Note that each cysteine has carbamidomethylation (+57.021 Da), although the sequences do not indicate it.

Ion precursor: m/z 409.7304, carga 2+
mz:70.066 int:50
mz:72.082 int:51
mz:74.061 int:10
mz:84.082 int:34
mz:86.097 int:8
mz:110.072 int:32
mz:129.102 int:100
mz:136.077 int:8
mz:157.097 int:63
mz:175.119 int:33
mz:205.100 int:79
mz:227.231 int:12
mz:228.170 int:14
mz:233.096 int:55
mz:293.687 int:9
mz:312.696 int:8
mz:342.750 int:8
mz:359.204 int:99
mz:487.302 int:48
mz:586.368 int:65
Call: TMVKPSR
P(correct): 99%
Could also be: none close
PTMs: none; Elemental formula: C34H63N11O10S; Share of listed intensity explained: 69%; Backbone bonds with an ion: 4 of 6; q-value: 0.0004
What each peak is:
70.066: immonium P
72.082: immonium V
74.061: a(1)
84.082: immonium K-17
175.119: y(1)
205.100: a(2)
228.170: internal-VK
233.096: b(2)
293.687: y(5)(2+)
359.204: y(3)
487.302: y(4)
586.368: y(5)

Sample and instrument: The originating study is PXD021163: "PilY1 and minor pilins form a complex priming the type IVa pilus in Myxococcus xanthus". The material is from Myxococcus xanthus DK 1622. enzyme=trypsin. Instrument of acquisition: Q Exactive.